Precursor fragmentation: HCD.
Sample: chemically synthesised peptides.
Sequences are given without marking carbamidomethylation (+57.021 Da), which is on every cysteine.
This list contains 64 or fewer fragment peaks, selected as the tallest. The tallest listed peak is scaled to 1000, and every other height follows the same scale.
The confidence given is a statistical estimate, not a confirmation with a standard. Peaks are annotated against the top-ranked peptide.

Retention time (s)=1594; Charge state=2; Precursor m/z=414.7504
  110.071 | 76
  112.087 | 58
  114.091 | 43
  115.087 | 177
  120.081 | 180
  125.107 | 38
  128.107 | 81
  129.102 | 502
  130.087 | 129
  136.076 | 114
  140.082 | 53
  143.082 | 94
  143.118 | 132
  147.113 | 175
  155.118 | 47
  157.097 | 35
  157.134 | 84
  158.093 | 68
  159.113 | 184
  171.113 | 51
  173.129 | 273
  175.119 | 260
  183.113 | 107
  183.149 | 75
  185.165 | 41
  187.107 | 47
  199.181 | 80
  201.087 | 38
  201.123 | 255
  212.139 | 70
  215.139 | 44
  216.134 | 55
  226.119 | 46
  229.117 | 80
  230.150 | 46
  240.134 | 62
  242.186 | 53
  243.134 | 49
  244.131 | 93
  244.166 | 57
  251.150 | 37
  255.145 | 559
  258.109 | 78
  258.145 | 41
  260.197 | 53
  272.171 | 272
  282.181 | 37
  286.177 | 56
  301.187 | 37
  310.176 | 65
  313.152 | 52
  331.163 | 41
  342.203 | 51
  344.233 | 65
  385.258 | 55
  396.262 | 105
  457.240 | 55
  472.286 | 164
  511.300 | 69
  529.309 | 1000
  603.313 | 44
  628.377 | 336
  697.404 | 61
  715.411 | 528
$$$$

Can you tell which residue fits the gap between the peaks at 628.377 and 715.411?
The difference is 87.034, which corresponds to serine (S), residue mass 87.032.

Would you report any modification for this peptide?
None.

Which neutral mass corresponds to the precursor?
827.486 Da, found by subtracting 1.00728 from the m/z and multiplying the difference by 2.

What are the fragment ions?
175.119 y1, 272.171 y2, 385.258 y3, 472.286 y4, 529.309 y5, 628.377 y6, 715.411 y7, 201.123 b2, 158.093 y1-NH3, 255.145 y2-NH3, 511.300 y5-H2O, 697.404 y7-H2O, 183.113 b2-H2O, 282.181 b3-H2O, 173.129 a2, 129.102 internal VG-CO, 157.097 internal VG, 159.113 internal SV-CO, 187.107 internal SV, 226.119 internal SVG-H2O, 240.134 internal GSI-H2O, 244.131 internal SVG, 258.145 internal GSI, 331.163 internal SVGS, 112.087 R-NH3 immonium

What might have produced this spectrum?
#1 LSVGSIPR	almost certain

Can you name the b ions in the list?
b2.

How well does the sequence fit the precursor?
Using the theoretical m/z of 414.7505, one obtains an error of -0.3 ppm.

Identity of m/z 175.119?
At m/z 175.119: y1, corresponding to the last residue (R), charge 1+.